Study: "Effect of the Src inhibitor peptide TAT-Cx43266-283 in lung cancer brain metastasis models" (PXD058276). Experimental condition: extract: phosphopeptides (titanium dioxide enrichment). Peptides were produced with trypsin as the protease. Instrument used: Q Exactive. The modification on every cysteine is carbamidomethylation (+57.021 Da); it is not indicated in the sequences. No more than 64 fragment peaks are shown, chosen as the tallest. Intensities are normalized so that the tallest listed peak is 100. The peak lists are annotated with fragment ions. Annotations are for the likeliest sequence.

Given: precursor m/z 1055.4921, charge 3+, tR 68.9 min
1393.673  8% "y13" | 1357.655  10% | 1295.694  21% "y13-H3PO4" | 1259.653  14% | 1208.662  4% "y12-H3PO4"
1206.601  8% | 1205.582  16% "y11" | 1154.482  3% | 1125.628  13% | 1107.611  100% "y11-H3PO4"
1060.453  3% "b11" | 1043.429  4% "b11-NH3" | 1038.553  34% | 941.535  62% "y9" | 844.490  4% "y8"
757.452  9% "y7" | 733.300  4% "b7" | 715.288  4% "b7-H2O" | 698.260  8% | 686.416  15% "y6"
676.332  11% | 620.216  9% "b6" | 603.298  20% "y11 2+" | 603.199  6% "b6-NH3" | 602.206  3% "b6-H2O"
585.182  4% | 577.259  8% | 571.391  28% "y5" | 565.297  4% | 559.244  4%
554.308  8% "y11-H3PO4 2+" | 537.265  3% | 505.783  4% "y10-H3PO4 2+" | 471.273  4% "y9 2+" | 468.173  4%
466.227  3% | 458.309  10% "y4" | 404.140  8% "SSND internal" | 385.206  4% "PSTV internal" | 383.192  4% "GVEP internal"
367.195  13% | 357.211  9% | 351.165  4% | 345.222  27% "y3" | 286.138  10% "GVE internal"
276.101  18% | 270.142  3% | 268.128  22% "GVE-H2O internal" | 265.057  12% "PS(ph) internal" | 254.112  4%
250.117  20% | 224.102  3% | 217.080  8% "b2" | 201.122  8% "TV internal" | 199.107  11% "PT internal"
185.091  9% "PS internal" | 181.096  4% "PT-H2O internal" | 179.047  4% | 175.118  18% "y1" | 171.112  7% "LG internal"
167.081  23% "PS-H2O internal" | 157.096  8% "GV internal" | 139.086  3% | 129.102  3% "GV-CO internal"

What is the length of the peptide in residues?
Residue count: 31.

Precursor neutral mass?
The neutral mass is 3163.454 Da, from (m/z − 1.00728) × 3.

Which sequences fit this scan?
DTSSNDINGGVEPTPSTVSTPS(ph)PSADLLGLR [99%]

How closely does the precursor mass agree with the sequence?
m/z calculated: 1055.4925. Resulting error: -0.4 ppm.

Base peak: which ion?
The signal at m/z 1107.611 corresponds to y11-H3PO4, namely the last 11 residues (PSPSADLLGLR), charge 1+ after loss of phosphoric acid.

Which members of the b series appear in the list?
b2, b6, b7 and b11.